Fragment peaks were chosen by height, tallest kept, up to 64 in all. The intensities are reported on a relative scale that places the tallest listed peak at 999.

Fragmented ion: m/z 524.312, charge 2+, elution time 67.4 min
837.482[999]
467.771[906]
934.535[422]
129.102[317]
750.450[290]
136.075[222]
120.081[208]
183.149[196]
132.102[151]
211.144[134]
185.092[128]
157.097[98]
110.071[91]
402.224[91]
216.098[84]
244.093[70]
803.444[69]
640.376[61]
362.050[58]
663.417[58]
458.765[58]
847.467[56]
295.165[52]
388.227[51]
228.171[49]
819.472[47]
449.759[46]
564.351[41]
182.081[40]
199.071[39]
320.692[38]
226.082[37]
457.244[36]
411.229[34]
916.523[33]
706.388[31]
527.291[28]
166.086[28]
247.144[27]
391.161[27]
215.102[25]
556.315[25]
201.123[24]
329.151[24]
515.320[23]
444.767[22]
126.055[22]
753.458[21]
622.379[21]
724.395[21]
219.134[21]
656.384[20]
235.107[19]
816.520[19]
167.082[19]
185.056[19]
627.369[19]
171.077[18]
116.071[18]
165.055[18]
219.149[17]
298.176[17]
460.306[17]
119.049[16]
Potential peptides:
1. LPSSVRIYL - almost certain, 99%
Modified residues: none; Formula: C49H82N12O13; Calculated mass: 1046.6124 Da; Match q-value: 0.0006; Source protein: Alpha-mannosidase 2x (MAN2A2, P49641); Taxon: Homo sapiens; Observed mass: 1046.609 Da
Assigned peaks:
ion	m/z
y1	132.102
imm. Y	136.075
int PS-CO	157.097
int PS-H2O	167.082
a2	183.149
int PS	185.092
b2	211.144
y2	295.165
b3	298.176
b6(2+)	320.692
b8-H2O(2+)	449.759
b8(2+)	458.765
y8(2+)	467.771
int PSSVR	527.291
y4	564.351
b6	640.376
y5	663.417
y6	750.450
b7	753.458
y7-H2O	819.472
y7	837.482
b8	916.523
y8	934.535

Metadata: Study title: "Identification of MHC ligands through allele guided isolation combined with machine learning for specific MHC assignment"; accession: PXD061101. Species sampled: Homo sapiens. Undigested sample; no protease applied. The measurements used Q Exactive as the mass spectrometer and HCD for fragmentation.